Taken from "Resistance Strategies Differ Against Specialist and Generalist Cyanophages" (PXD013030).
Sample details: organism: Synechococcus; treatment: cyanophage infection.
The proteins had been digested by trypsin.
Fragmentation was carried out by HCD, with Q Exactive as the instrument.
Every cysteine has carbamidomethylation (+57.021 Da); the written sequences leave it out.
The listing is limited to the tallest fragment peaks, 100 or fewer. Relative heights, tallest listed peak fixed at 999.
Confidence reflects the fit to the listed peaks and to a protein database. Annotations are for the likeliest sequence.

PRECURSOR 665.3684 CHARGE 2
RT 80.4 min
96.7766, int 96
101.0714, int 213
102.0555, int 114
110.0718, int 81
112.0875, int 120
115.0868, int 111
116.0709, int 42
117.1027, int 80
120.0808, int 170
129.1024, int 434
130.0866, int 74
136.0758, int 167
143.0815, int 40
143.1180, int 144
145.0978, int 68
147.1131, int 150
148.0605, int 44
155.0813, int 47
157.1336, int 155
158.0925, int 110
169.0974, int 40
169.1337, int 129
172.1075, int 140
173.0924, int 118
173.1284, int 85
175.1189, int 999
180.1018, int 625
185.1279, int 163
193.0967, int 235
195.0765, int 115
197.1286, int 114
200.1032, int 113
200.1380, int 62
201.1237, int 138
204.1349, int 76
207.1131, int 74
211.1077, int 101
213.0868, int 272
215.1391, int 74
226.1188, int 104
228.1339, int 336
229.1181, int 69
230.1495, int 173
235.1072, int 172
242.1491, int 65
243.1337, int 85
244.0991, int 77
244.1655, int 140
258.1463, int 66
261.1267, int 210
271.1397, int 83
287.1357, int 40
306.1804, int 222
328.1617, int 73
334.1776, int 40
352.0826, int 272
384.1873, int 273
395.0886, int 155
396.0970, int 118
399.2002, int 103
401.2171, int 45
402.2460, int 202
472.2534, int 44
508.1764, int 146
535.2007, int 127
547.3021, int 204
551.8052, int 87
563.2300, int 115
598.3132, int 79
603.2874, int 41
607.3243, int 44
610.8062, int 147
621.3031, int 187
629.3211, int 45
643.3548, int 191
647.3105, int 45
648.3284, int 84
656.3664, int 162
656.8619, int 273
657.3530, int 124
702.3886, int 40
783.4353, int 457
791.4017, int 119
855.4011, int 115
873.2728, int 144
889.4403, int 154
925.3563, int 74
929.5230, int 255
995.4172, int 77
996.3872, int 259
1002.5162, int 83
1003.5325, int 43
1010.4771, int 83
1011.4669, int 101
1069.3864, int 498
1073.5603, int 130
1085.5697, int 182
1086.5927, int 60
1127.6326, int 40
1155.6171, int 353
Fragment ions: 101.0714 [Imm-Q]; 102.0555 [Imm-E]; 112.0875 [Imm-R-NH3]; 136.0758 [Imm-Y]; 158.0925 [y1-NH3]; 175.1189 [y1]; 200.1380 [a2]; 211.1077 [b2-NH3]; 228.1339 [b2]; 287.1357 [y2-NH3]; 384.1873 [y3-NH3]; 401.2171 [y3]; 472.2534 [y4]; 547.3021 [b4]; 551.8052 [y9++]; 607.3243 [y10-NH3++]; 656.3664 [precursor-H2O++]; 656.8619 [precursor-NH3++]; 783.4353 [y7]; 929.5230 [b8]; 1085.5697 [y9-NH3]; 1155.6171 [b10]
Sequences that fit:
- VQYRPLTAPER | 95%
Mods: none
Calculated monoisotopic mass: 1328.7201 Da
Precursor mass error: +1.6 ppm
Intensity explained: 32%
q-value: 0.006
Residues the ladder does not order: V1-Q2, Y3-R4, P5-T7, P9-E10